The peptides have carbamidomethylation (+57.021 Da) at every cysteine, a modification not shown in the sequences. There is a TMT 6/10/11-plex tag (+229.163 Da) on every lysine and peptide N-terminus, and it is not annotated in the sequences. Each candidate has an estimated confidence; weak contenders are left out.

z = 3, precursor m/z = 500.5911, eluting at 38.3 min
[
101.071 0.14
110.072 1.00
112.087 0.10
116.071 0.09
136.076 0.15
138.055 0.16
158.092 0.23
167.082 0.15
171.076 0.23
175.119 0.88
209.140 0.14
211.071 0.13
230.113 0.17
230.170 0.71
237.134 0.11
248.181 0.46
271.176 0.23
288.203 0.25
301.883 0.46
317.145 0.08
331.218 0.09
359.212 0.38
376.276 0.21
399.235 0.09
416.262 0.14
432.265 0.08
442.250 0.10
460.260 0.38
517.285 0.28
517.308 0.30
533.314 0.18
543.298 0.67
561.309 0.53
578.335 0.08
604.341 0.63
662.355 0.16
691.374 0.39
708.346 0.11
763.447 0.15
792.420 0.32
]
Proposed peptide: ETTM(+15.99)TSSTQIR
Assignment confidence: confident, 99%
Molecular formula: C57[13C]4H107N16[15N]O24S
Precursor mass error: +1.0 ppm
Explained intensity: 64%
Cleavages seen: 10 of 10
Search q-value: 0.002
From protein: Titin (Ttn, A2ASS6)
Protein positions: 360-370
Organism: Mus musculus
Fragment ions: {"175.12": "y1", "288.20": "y2", "416.26": "y3", "517.31": "y4", "604.34": "y5", "691.37": "y6", "792.42": "y7", "359.21": "b1", "460.26": "b2", "561.31": "b3", "708.35": "b4", "158.09": "y1-NH3", "271.18": "y2-NH3", "399.24": "y3-NH3", "442.25": "b2-H2O", "543.30": "b3-H2O", "331.22": "a1", "432.27": "a2", "533.31": "a3", "230.11": "int. TQ", "317.15": "int. STQ", "101.07": "imm Q", "112.09": "imm R-NH3", "230.17": "tag ion"}

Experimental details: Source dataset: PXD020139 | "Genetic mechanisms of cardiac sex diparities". The sample under study is from Mus musculus. Experimental condition: material: heart; mixed conditions: sexes and strains or genotypes in one TMT set; fraction: 3. Digestion was done with trypsin. The instrument in this experiment was Q Exactive HF; ions were fragmented by HCD.